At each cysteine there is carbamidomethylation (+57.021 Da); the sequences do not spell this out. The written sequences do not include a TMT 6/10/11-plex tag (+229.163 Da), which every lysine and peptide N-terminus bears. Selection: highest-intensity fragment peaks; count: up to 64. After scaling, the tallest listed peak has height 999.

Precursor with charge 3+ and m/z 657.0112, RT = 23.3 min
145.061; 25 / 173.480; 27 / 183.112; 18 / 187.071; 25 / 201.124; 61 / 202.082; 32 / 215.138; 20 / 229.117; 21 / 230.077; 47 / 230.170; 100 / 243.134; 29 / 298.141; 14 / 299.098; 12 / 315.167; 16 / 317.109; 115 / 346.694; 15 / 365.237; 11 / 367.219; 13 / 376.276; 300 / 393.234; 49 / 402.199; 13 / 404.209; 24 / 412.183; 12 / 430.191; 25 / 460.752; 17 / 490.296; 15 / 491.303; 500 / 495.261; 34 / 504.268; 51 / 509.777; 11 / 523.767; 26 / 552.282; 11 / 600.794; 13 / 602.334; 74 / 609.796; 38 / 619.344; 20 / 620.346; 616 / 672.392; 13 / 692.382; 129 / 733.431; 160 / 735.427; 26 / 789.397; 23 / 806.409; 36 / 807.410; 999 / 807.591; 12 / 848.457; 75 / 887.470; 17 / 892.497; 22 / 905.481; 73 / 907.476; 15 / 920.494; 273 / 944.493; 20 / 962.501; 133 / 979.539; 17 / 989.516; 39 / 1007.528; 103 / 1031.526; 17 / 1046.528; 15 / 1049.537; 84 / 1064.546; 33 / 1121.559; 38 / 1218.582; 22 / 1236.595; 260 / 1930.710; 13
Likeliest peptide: YVEADLSGGDLEDK
Estimated probability: 99%
Alternative assignments: none close
PTMs: only the fixed ones; Monoisotopic mass: 1968.0093 Da; Error: +1.2 ppm; Explained intensity: 90%; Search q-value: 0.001; Protein's organism: Chlamydomonas reinhardtii; Neutral mass: 1968.012 Da; Order not shown by the fragments: V2-A4
Matched peaks:
807.410 b5
620.346 y3
491.303 y2
376.276 y1
920.494 b6
1236.595 b10
733.431 y4
962.501 y7
692.382 b4
317.109 internal-SGGD
1007.528 b7
230.170 whole tag
1049.537 y8
848.457 y5
602.334 y3-H2O
905.481 y6
201.124 internal-LS
393.234 b1
230.077 internal-GGD
989.516 b7-H2O
1121.559 b9
1064.546 b8
202.082 internal-SGG
243.134 internal-LE
145.061 internal-SG
187.071 internal-AD
789.397 b5-H2O
1218.582 b10-H2O
892.497 a6
229.117 internal-VE
944.493 y7-H2O
215.138 internal-LE-CO
183.112 internal-LS-H2O
887.470 y6-H2O
1031.526 y8-H2O
315.167 internal-LSGG
1046.528 b8-H2O
367.219 y4^2+
365.237 a1

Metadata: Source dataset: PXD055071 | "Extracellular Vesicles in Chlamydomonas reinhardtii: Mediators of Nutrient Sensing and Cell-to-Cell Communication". The sample material stems from Chlamydomonas reinhardtii. Sample details: material: extracellular vesicles from culture medium. The peptides come from proteins digested with trypsin. The measurements used Orbitrap Fusion as the mass spectrometer and HCD for fragmentation.